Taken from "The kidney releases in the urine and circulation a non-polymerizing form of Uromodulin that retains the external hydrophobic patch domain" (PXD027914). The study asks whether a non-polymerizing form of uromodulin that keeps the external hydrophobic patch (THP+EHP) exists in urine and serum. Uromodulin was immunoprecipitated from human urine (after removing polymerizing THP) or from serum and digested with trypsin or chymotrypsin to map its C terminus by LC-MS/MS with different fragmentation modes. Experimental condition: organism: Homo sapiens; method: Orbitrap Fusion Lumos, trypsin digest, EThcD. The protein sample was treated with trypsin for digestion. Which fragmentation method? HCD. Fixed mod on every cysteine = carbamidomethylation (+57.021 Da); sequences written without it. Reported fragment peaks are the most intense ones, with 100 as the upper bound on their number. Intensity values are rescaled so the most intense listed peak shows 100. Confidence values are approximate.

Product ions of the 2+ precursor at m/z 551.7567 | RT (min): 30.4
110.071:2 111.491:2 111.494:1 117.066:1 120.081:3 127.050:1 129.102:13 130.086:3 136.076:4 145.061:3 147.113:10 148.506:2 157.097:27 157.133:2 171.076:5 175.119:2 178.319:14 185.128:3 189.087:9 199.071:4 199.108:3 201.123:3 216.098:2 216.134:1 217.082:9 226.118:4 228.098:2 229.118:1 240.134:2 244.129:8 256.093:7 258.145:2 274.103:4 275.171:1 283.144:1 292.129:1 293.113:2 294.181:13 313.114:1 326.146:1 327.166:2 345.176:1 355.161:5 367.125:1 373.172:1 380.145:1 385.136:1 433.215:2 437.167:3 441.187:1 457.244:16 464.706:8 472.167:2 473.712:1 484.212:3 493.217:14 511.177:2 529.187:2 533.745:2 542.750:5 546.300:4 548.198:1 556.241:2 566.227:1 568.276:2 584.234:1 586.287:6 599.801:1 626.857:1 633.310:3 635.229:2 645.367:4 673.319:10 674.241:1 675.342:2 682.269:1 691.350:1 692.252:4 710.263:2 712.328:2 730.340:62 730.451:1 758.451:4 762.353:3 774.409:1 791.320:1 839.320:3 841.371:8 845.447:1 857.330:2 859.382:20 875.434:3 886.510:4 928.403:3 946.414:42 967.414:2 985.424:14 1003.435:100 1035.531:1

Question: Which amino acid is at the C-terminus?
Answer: Lysine, i.e. K.

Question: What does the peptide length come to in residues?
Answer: 10 amino acid residues.

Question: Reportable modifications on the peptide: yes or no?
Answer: None.

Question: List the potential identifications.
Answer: VGSEGSEYFK
ID confidence: secure, 99%
Close rivals: n/a

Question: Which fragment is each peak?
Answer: 1003.44: y9+ | 730.34: y6+ | 946.41: y8+ | 157.10: b2+ | 859.38: y7+ | 457.24: y3+ | 985.42: y9-H2O+ | 493.22: y9-H2O++ | 294.18: y2+ | 129.10: a2+ | 673.32: y5+ | 147.11: y1+ | 217.08: SE internal | 189.09: SE-CO internal | 244.13: b3+ | 841.37: y7-H2O+ | 464.71: y8-H2O++ | 256.09: GSE-H2O internal | 586.29: y4+ | 542.75: prec-H2O++ | 355.16: b4-H2O+ | 274.10: GSE internal | 199.07: SE-H2O internal | 226.12: b3-H2O+ | 136.08: imm(Y) | 145.06: GS internal | 928.40: y8-H2O+ | 120.08: imm(F) | 130.09: y1-NH3+ | 437.17: GSEY internal | 293.11: EY internal | 568.28: y4-H2O+ | 712.33: y6-H2O+ | 345.18: a4+ | 380.15: SEY internal | 373.17: b4+ | 216.13: a3+ | 117.07: GS-CO internal | 127.05: GS-H2O internal | 473.71: y8++ | 791.32: b8-H2O+

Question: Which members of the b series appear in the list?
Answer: b2, b3 and b4.

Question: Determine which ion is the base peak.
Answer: m/z 1003.435 is y9+: the last 9 residues (GSEGSEYFK), charge 1+.

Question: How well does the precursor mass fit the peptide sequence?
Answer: Error +0.9 ppm vs. calculated m/z 551.7562.